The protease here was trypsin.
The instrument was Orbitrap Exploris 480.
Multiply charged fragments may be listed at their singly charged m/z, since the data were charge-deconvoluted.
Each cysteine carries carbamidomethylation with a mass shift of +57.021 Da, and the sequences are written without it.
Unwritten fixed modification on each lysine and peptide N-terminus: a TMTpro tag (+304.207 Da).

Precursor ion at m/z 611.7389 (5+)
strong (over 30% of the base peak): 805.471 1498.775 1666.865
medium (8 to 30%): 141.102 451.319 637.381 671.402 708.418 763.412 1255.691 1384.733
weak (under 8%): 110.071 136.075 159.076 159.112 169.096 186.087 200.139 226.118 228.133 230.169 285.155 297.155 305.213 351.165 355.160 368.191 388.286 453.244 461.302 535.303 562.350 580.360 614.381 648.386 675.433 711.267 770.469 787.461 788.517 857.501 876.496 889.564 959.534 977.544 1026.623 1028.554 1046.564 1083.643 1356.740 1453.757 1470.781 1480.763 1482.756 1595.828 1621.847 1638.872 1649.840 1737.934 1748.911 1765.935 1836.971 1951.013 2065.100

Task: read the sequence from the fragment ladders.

The precursor, m/z 611.7389 with charge state 5+, has neutral mass 3053.658 Da.

y series | from C-terminus | start H2O + H+ (19.018):
y1 451.319: +432.301 = K(+304.21)
y2 580.360: +129.041 = E
y3 637.381: +57.021 = G
y4 708.418: +71.037 = A
y5 805.471: +97.053 = P
Gap from the last y ion to MH+: 2249.19 = an unassigned stretch

b series, read from the N-terminus, beginning at a proton (1.007):
b(n) 461.302: +460.295 = maybe R, or G + V, after taking off the terminal +304.21; order not shown
b(n) 562.350: +101.048 = T
b(n) 675.433: +113.083 = L/I
b(n) 788.517: +113.084 = L/I
b(n) 889.564: +101.047 = T
b(n) 1026.623: +137.059 = H
b(n) 1083.643: +57.020 = G
b(n) 1255.691: +172.048 = maybe D + G; order not shown
b(n) 1384.733: +129.042 = E
b(n) 1498.775: +114.042 = N
b(n) 1595.828: +97.053 = P
b(n) 1666.865: +71.037 = A
b(n) 1765.935: +99.070 = V
b(n) 1836.971: +71.036 = A
b(n) 1951.013: +114.042 = N

Across the two ladders, b 1951.013 to the complement of y 805.471: 299.19 = an unassigned stretch

That gives (460.295 Da)TLLTHG(172.048 Da)ENPAVAN(299.19 Da)PAGEK; these steps do not settle the rest. L is written for L/I.

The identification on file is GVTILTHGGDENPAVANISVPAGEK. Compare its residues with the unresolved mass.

The gap of 460.295 is [+304.2071]-GV, calculated 460.297.
The gap of 172.048 is GD, calculated 172.048.
The gap of 299.19 is ISV, calculated 299.185.
Whole peptide: calculated 3053.664 Da, measured 3053.658.

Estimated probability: 0.99
Peak assignments: 110.07 imm. H, 141.10 int(PA-CO), 169.10 int(PA), 186.09 int(AN), 200.14 int(NI-CO), 226.12 int(PAG), 228.13 int(NI), 285.16 int(VAN), 305.21 intact tag, 355.16 int(PAGE), 451.32 y1, 453.24 int(PAVAN), 461.30 b2, 562.35 b3, 580.36 y2, 637.38 y3, 675.43 b4, 708.42 y4, 787.46 y5-H2O, 788.52 b5, 805.47 y5, 889.56 b6, 1026.62 b7, 1083.64 b8, 1255.69 b10, 1356.74 a11, 1384.73 b11, 1470.78 a12, 1480.76 b12-H2O, 1498.78 b12, 1595.83 b13, 1638.87 a14, 1649.84 b14-NH3, 1666.87 b14, 1737.93 a15, 1748.91 b15-NH3, 1765.94 b15, 1836.97 b16, 1951.01 b17